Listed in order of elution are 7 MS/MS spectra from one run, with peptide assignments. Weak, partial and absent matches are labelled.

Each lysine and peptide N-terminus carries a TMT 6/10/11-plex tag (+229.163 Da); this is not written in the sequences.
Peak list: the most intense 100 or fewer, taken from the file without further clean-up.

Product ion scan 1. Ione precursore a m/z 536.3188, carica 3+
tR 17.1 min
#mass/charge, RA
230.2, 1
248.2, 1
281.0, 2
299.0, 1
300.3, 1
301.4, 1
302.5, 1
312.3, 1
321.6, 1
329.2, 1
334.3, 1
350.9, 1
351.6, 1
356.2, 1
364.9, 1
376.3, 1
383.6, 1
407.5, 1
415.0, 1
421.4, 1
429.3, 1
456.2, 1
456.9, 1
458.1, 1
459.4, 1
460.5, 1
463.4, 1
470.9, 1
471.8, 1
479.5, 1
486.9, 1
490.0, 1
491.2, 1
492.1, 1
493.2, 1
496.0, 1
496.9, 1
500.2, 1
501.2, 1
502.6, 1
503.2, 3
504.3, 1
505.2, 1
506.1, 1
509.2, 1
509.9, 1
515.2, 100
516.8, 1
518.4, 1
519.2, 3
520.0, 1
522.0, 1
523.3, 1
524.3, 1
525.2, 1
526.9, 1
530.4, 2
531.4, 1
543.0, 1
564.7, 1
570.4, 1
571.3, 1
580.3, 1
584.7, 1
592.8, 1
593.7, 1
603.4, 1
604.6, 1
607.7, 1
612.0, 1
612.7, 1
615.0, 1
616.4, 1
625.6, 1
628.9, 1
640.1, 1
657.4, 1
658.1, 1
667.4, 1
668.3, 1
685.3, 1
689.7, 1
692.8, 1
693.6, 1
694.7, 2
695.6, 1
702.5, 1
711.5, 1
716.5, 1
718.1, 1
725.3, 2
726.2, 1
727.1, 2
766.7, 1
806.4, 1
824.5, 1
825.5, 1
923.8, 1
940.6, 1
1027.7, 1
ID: VNREIVSGM[+15.9949]K
Confidence: 60%
Identified fragments:
ion	m/z
precursor-H2O+++	530.4

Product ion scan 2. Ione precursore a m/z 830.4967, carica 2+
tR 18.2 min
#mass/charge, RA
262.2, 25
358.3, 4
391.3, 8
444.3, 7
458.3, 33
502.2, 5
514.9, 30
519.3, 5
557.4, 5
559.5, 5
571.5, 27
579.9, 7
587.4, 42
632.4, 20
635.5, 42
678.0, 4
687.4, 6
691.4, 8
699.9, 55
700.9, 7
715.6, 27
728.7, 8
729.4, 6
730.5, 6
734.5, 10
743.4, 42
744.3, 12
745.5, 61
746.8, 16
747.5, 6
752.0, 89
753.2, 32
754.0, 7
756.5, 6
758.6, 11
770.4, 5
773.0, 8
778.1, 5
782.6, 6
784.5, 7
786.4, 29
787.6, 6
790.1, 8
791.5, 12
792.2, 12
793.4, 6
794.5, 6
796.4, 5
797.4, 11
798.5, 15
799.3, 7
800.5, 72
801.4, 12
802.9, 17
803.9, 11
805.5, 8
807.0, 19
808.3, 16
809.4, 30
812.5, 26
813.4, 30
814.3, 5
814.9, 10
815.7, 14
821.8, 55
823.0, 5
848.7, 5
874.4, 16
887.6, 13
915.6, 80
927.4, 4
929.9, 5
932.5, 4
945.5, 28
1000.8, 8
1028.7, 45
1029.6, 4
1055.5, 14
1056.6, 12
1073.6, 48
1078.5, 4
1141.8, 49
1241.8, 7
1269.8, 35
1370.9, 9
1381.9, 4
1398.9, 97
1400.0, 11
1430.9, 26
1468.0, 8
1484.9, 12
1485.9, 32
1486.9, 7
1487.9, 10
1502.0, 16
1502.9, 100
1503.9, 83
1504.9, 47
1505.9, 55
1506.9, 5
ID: KQAEILQESR
Confidence: 99%
Molecular formula: C66[13C]8H128N18[15N]2O22
Monoisotopic mass: 1658.9721 Da
Bonds covered: 9 of 9
Species: Homo sapiens
Identified fragments:
ion	m/z
y2	262.2
y3	391.3
y4	519.3
y5	632.4
y6	745.5
y7	874.4
y8	945.5
y9	1073.6
b1	587.4
b2	715.6
b3	786.4
b4	915.6
b5	1028.7
b5++	514.9
b6	1141.8
b6++	571.5
b7	1269.8
b7++	635.5
b8	1398.9
b8++	699.9
b9	1485.9
b9++	743.4
y4-NH3	502.2
y8-H2O	927.4
y9-H2O	1055.5
b8-NH3	1381.9
b9-H2O	1468.0
a1	559.5
a3	758.6
a4	887.6
a7	1241.8
a8	1370.9
precursor-H2O++	821.8
b3 13C	787.6
b5 13C	1029.6
y9-H2O 13C	1056.6
b8 13C	1400.0
b9 13C	1486.9

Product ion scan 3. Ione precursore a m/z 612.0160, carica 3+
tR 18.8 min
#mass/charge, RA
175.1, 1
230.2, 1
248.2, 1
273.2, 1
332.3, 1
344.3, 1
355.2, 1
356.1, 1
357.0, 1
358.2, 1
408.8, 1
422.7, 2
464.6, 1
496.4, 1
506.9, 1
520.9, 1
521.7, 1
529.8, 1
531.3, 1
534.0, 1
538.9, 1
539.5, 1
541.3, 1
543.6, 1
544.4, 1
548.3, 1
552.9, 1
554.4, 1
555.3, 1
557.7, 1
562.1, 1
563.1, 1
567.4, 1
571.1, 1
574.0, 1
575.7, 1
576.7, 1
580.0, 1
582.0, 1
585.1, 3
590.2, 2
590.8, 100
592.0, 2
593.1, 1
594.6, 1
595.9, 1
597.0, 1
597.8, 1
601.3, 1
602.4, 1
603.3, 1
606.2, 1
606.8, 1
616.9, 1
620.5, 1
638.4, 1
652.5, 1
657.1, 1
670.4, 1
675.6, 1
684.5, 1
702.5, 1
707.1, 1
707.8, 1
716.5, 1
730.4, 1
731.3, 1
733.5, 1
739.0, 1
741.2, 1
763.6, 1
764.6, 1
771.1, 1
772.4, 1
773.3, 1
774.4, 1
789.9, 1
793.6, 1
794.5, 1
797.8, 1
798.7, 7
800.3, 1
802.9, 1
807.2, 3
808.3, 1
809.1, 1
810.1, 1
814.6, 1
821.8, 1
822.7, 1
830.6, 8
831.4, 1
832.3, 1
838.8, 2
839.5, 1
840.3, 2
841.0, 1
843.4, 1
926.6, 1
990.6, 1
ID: QKEM[+15.9949]LQAQLDR
Confidence: 90%
Molecular formula: C72[13C]8H138N20[15N]2O24S
Monoisotopic mass: 1833.0184 Da
Bonds covered: 1 of 10
Species: Homo sapiens
Identified fragments:
ion	m/z
b10++	830.6

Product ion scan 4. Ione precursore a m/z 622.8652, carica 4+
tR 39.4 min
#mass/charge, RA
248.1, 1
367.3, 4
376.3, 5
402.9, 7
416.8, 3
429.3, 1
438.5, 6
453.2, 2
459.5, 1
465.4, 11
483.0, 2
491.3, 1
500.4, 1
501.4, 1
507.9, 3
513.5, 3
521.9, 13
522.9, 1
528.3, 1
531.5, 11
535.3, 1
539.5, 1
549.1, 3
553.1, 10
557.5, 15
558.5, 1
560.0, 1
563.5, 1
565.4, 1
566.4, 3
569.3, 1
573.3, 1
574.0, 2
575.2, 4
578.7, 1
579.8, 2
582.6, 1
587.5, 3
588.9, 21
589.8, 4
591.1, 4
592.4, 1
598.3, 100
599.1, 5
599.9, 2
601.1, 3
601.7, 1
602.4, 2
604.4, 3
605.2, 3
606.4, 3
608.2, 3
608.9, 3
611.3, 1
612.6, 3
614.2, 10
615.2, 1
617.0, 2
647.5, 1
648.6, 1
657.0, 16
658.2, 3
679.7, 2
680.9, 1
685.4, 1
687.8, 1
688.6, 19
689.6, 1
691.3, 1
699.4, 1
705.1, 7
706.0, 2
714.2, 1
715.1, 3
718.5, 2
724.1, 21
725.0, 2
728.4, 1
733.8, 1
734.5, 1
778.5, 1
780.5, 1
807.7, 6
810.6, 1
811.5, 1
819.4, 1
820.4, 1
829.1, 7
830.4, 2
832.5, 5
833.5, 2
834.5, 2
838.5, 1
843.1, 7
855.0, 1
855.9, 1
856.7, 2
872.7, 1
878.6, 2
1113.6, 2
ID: NFINNPLAQADWAAKK
Confidence: 99%
Molecular formula: C106[13C]12H185N26[15N]3O29
Monoisotopic mass: 2487.4207 Da
Bonds covered: 10 of 15
Species: Homo sapiens
Identified fragments:
ion	m/z
y1	376.3
y2++	367.3
y3++	402.9
y5++	531.5
y6++	588.9
y8++	688.6
y9++	724.1
y11++	829.1
y11+++	553.1
b3	604.4
b5	832.5
b6++	465.4
b7++	521.9
b8++	557.5
b10++	657.0
b13++	843.1
b14++	878.6
b5 13C	833.5

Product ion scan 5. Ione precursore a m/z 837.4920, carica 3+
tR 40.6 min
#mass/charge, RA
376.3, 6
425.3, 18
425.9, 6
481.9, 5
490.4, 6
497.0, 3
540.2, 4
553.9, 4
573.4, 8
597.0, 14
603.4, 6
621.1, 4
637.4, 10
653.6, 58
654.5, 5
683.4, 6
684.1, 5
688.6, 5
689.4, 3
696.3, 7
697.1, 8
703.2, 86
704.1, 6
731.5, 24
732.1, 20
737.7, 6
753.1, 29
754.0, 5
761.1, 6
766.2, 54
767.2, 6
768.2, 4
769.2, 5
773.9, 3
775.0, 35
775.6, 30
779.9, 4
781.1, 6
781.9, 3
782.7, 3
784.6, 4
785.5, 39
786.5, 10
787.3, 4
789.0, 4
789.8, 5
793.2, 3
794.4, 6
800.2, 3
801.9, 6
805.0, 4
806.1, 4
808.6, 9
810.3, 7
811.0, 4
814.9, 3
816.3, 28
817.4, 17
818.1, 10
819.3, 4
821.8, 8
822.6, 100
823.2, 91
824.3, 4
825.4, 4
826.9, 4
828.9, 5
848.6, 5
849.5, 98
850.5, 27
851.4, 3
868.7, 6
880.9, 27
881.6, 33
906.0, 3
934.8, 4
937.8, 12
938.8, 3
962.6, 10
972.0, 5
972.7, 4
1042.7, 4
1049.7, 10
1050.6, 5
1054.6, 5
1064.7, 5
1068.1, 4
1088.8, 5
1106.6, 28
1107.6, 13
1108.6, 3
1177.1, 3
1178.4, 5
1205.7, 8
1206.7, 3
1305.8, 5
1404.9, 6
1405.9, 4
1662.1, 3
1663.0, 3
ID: KLYESLLVGSLPDM[+15.9949]NK
Confidence: 99%
Molecular formula: C105[13C]12H195N22[15N]3O32S
Monoisotopic mass: 2509.4434 Da
Bonds covered: 10 of 15
Species: Homo sapiens
Identified fragments:
ion	m/z
y1	376.3
y2	490.4
y3	637.4
y5	849.5
y5++	425.3
y6	962.6
y7	1049.7
y8	1106.6
y8++	553.9
y9	1205.7
y9++	603.4
y14++	906.0
b6++	597.0
b7	1305.8
b7++	653.6
b8	1404.9
b8++	703.2
b9++	731.5
b10++	775.0
b11	1662.1
b13++	937.8
b15++	1068.1
b10-H2O++	766.2
b11-H2O++	822.6
y5 13C	850.5
y7 13C	1050.6
y8 13C	1107.6
y9 13C	1206.7
b8 13C	1405.9
b11 13C	1663.0

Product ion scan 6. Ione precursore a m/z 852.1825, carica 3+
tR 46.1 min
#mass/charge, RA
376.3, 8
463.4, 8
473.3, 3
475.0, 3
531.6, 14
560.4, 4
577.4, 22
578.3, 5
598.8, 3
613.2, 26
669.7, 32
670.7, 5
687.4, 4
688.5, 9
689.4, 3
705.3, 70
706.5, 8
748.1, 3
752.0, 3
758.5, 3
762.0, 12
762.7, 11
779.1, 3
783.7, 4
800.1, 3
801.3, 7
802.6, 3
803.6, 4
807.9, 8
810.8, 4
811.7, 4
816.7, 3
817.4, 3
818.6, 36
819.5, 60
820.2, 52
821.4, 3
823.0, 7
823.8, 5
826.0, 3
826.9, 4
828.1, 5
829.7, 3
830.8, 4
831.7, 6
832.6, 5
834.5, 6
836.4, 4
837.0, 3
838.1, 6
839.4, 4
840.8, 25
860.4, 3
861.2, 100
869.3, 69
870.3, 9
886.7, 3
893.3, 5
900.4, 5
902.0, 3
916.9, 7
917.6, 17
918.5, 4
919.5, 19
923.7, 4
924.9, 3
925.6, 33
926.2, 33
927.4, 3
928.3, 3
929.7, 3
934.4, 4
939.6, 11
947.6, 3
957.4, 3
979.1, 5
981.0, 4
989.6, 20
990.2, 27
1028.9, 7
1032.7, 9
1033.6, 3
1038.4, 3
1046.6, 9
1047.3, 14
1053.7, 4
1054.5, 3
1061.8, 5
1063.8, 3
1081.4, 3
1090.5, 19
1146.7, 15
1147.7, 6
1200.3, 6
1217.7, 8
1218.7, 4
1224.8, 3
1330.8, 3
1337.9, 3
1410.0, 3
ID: KLTFLYLANDVIQNSK
Confidence: 99%
Molecular formula: C110[13C]12H199N24[15N]3O31
Monoisotopic mass: 2553.5139 Da
Bonds covered: 11 of 15
Identified fragments:
ion	m/z
y1	376.3
y2	463.4
y3	577.4
y5	818.6
y6	917.6
y7	1032.7
y8	1146.7
y9	1217.7
y10	1330.8
b5	1061.8
b5++	531.6
b6	1224.8
b6++	613.2
b7	1337.9
b7++	669.7
b8++	705.3
b9++	762.0
b10++	819.5
b11++	869.3
b12++	925.6
b13++	989.6
b14++	1046.6
b15++	1090.5
y3-NH3	560.4
y4-H2O	687.4
y4-NH3	688.5
y3 13C	578.3
y4-NH3 13C	689.4
y6 13C	918.5
y7 13C	1033.6
y8 13C	1147.7
y9 13C	1218.7

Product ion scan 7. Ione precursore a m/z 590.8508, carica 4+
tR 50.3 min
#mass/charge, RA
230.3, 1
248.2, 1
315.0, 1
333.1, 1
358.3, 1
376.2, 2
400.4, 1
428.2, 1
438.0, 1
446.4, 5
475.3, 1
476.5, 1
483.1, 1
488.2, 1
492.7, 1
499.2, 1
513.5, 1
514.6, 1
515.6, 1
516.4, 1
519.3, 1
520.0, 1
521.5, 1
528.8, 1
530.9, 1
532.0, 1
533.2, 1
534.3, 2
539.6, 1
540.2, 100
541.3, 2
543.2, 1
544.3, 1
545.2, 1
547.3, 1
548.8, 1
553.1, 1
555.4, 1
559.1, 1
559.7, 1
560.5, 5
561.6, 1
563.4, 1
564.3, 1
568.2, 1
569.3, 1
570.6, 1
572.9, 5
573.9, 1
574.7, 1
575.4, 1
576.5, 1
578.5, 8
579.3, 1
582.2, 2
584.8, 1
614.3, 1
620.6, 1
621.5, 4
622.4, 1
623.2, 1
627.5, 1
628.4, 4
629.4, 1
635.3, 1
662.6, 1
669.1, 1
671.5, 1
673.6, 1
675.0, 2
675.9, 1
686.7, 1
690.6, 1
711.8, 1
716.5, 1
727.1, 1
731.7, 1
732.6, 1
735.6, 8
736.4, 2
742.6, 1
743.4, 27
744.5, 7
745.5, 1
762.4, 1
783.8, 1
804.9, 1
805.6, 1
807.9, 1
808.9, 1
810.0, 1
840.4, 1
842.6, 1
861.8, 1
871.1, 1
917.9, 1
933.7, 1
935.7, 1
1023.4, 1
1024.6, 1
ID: GLLDDLRNDLDRLFVK
Confidence: 99%
Molecular formula: C100[13C]8H180N26[15N]2O30
Monoisotopic mass: 2359.3629 Da
Bonds covered: 5 of 15
Species: Homo sapiens
Identified fragments:
ion	m/z
y5++	446.4
y7++	560.5
y9++	675.0
y11+++	540.2
y12+++	578.5
b4	628.4
b5	743.4
b9++	621.5
b11++ or y4	735.6
b4 13C	629.4
b5 13C	744.5

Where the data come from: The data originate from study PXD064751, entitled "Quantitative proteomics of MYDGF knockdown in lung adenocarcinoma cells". Taxonomy: Homo sapiens. Protein in TEABC, TCEP reduction, MMTS alkylation, trypsin digestion, TMT 6-plex labelling and pooling; SCX fractionation then nano reversed-phase C18 LC-MS/MS on an Orbitrap Fusion Lumos. Cleavage enzyme: trypsin. MS2 spectra: CID, acquired on Orbitrap Fusion Lumos. Fragment m/z values are accurate only to about 0.5.